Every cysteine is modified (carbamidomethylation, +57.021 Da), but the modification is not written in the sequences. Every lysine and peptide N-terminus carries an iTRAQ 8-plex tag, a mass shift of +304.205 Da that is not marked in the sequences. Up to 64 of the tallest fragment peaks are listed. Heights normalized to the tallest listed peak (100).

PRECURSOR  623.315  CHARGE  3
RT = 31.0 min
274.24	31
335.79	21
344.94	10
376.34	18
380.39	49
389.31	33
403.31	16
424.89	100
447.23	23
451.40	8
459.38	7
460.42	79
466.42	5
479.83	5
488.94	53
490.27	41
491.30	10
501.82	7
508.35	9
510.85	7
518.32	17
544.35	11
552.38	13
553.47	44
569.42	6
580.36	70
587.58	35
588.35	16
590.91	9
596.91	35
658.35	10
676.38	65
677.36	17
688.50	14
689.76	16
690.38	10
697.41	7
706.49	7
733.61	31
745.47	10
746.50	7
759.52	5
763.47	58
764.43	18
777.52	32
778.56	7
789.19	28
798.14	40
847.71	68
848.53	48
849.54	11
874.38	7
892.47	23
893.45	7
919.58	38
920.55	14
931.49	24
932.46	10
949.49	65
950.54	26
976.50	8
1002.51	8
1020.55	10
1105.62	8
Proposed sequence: AAATSAAAGESADSEVR
Est. probability: 0.99
Calculated mass: 1866.9226 Da; Share of listed intensity explained: 67%; Bond coverage: 13 of 16; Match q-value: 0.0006; Protein match: Pantothenate kinase 2 (Pank2, F1LT70); Residues: 29-45; Observed mass: 1866.923 Da
Explained peaks: y2 (274.24); b1 (376.34); y3 (403.31); b8-H2O^2 (451.40); b8^2 (460.42); y9-H2O^2 (466.42); b9-H2O^2 (479.83); b9^2 (488.94); y4 (490.27); y4 M+1 (491.30); y10-H2O^2 (501.82); y10^2 (510.85); b3 (518.32); b10-H2O^2 (544.35); b10^2 (553.47); b11^2 (596.91); y6-H2O (658.35); y6 (676.38); y6 M+1 (677.36); b5-H2O (688.50); b13^2 (689.76); b5 (706.49); b14^2 (733.61); y7-H2O (745.47); b6-H2O (759.52); y7 (763.47); y7 M+1 (764.43); b6 (777.52); b6 M+1 (778.56); b15^2 (798.14); b16^2 (847.71); y8-H2O (874.38); y8 (892.47); y8 M+1 (893.45); b8 (919.58); b8 M+1 (920.55); y9-H2O (931.49); y9-H2O M+1 (932.46); y9 (949.49); y9 M+1 (950.54); b9 (976.50); y10-H2O (1002.51); y10 (1020.55); b10 (1105.62)

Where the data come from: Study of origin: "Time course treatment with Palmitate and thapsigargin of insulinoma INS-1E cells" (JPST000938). The sample originates from Rattus rattus. The sample: material: INS-1E insulinoma cells; strain: INS-1E. Digestion: trypsin. The measurements used LTQ Orbitrap Velos as the mass spectrometer and CID for fragmentation. Expect fragment mass errors of up to 0.5 m/z.